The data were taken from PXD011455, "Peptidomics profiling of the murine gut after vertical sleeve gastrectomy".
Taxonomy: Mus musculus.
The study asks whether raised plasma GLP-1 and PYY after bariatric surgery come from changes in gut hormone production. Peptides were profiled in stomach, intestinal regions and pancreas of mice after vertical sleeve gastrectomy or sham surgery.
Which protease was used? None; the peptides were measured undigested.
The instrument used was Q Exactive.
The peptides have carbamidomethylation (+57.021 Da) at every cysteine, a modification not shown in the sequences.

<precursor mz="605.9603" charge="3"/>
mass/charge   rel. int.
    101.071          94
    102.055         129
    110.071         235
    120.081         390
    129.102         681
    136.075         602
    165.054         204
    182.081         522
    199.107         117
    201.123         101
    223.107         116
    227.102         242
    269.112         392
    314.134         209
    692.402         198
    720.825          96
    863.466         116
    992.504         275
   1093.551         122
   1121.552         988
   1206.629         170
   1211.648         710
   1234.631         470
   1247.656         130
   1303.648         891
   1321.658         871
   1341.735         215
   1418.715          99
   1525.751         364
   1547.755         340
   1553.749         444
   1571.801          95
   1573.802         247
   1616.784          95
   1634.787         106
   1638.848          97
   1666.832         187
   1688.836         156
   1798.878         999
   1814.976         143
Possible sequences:
1. VRWLHGNEELSPESY [0.99]
Modified residues: none | Chemical formula: C81H118N22O26 | Calculated mass: 1814.8588 Da | Mass error: +0.2 ppm | Matched intensity: 61% | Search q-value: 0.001 | Stretches of unproven order: V1-H5, G6-N7
Peak identities: 102.055 [immonium E]; 110.071 [immonium H]; 120.081 [b2-NH3^2]; 136.075 [immonium Y]; 182.081 [y1]; 199.107 [internal PE-CO]; 201.123 [internal LS]; 227.102 [internal PE]; 269.112 [y2]; 314.134 [internal SPE]; 692.402 [b5]; 863.466 [b7]; 992.504 [b8]; 1093.551 [a9]; 1121.552 [b9]; 1206.629 [a10]; 1234.631 [b10]; 1303.648 [b11-H2O]; 1321.658 [b11]; 1418.715 [b12]; 1547.755 [b13]; 1616.784 [b14-H2O]; 1634.787 [b14]